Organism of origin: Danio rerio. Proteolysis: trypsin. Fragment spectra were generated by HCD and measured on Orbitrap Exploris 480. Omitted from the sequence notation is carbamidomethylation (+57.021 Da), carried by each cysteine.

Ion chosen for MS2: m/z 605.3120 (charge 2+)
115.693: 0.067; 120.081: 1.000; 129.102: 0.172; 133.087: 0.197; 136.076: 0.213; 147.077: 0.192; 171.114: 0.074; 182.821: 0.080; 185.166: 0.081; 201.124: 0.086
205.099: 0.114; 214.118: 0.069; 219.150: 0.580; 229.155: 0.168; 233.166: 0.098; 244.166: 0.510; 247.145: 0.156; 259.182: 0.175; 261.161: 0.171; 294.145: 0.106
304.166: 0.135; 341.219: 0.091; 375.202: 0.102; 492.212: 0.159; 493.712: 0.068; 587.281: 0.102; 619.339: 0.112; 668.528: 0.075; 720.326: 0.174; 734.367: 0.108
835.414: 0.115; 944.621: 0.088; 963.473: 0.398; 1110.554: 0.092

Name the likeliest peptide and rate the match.
VFGATDFLN[Deamidated]PK (0.95)

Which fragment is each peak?
y2+ at 244.17; y5+ at 619.34; y6+ at 734.37; y7+ at 835.41; y9+ at 963.47; y10+ at 1110.55; b2+ at 247.15; b3+ at 304.17; b4+ at 375.20; y1-H2O+ at 129.10; b7-H2O+ at 720.33; a2+ at 219.15; int(FG) at 205.10; int(FL-CO) at 233.17; int(FL) at 261.16; immonium F at 120.08

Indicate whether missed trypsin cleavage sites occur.
None present.

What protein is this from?
Alcohol dehydrogenase 8a (adh8a, Q6P0S5), residues 235 to 245 (shared; other genes: 1).

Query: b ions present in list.
b2, b3 and b4.

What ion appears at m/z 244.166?
m/z 244.166: y2+, the last 2 residues (PK), charge 1+.